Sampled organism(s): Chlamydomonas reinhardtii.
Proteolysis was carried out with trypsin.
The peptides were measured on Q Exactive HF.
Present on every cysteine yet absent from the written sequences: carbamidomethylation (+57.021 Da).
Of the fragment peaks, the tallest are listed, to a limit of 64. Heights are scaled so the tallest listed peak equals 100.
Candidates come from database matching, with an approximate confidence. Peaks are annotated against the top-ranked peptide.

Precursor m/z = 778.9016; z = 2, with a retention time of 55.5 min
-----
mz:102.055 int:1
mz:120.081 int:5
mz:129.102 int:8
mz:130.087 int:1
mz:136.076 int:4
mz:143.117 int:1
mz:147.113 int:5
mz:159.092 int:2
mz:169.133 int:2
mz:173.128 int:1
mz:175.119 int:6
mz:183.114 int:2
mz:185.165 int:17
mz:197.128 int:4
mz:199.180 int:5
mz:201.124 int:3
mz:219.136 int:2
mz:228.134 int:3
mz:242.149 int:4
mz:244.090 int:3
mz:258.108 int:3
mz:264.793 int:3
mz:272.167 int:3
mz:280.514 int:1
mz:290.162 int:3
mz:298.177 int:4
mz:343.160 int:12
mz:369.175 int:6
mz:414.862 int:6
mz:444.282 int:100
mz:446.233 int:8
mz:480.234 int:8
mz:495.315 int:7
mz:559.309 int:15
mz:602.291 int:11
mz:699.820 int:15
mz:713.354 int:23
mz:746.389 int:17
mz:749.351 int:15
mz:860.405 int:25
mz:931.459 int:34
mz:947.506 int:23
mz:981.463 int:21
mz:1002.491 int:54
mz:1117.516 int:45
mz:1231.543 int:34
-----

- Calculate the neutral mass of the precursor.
  The calculation (m/z − 1.00728) × 2 returns 1555.789 Da.

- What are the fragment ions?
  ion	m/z
y1	147.113
y4	444.282
y5	559.309
y7	860.405
y8	931.459
y9	1002.491
y10	1117.516
y1-H2O	129.102
y1-NH3	130.087
y13-H2O²⁺	713.354
b9-NH3	981.463
a2	185.165
int PV-CO	169.133
int VT-CO	173.128
int VT-H2O	183.114
int PV	197.128
int VT	201.124
int LN	228.134
int DAA	258.108
int PVT	298.177
int LND	343.160
imm(W)	159.092

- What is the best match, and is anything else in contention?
  LVLNDAADWDPVTK - confident, 99%

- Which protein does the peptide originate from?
  Plant heme peroxidase family profile domain-containing protein (CHLRE_05g233900v5, A8JG56), residues 108 to 121.

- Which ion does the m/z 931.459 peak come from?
  Ion y8 is the peak at m/z 931.459: the last 8 residues (ADWDPVTK), charge 1+.

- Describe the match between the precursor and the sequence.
  The m/z should be 778.9014 in theory, so the error is +0.3 ppm.

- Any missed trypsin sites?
  Zero missed sites.